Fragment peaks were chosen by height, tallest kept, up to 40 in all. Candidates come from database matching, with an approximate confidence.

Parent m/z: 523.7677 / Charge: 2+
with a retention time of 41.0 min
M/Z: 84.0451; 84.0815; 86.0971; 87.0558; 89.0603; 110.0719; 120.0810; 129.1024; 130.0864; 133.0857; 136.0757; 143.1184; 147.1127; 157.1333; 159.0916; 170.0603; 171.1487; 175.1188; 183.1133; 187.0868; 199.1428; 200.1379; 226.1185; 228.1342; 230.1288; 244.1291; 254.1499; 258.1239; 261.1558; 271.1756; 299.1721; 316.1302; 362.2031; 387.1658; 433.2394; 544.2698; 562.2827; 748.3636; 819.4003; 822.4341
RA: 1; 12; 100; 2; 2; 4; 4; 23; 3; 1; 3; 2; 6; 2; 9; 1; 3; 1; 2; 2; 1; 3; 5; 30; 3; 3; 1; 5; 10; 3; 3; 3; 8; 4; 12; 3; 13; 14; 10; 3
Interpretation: GGLAWEATNK, probability 99%
PTMs: none
Elemental formula: C46H71N13O15
Calculated mass: 1045.5193 Da
Mass error: +1.5 ppm
Cleavages seen: 7 of 9
Order not fixed by the main ion series: G1-L3
Annotation:
84.0451 → immonium E-H2O
84.0815 → immonium K-NH3
86.0971 → immonium L/I
87.0558 → a2+
129.1024 → y1-H2O+
130.0864 → y1-NH3+
147.1127 → y1+
159.0916 → immonium W
200.1379 → a3+
228.1342 → b3+
230.1288 → int. AW-CO
244.1291 → y2-NH3+
258.1239 → int. AW
261.1558 → y2+
271.1756 → a4+
299.1721 → b4+
316.1302 → int. WE
362.2031 → y3+
387.1658 → int. AWE
433.2394 → y4+
544.2698 → y5-H2O+
562.2827 → y5+
748.3636 → y6+
819.4003 → y7+

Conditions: Species of origin: Arabidopsis thaliana. Proteolysis was carried out with trypsin. Measurements were performed with Q Exactive as the instrument.